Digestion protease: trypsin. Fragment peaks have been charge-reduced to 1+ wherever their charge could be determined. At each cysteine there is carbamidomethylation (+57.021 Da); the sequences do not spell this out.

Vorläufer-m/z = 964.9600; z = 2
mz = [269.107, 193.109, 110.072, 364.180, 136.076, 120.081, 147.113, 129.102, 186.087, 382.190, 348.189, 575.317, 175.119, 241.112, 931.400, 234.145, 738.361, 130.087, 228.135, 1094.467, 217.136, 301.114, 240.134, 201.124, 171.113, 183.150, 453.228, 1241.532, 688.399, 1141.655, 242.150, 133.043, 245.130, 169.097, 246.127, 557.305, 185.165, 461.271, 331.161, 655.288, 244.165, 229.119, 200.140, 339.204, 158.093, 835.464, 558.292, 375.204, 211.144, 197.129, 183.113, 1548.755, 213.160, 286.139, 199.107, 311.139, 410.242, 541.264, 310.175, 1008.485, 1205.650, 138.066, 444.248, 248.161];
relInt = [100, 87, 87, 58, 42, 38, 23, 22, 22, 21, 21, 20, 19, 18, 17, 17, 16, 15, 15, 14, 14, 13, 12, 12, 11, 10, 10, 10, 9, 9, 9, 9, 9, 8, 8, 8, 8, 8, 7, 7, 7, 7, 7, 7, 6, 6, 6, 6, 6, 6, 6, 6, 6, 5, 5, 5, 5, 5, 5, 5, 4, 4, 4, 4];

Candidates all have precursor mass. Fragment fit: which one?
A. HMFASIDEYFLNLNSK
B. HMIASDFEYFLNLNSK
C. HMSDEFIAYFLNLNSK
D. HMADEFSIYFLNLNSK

HMIASDFEYFLNLNSK, listed as B. Matched b and y fragment ions: 11 for A, 14 for B, 11 for C and 11 for D.

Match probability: 0.99
Explained peaks:
269.107  b2
110.072  imm. H
364.180  b3-H2O
136.076  imm. Y
120.081  imm. F
147.113  y1
129.102  y1-H2O
382.190  b3
348.189  y3
575.317  y5
241.112  a2
931.400  b8
234.145  y2
130.087  y1-NH3
228.135  internal LN
1094.467  b9
217.136  internal MI-CO
453.228  b4
1241.532  b10
688.399  y6
245.130  internal MI
557.305  y5-H2O
461.271  y4
331.161  y3-NH3
655.288  b6
200.140  internal LN-CO
835.464  y7
558.292  y5-NH3
375.204  internal FLN
311.139  internal YF
444.248  y4-NH3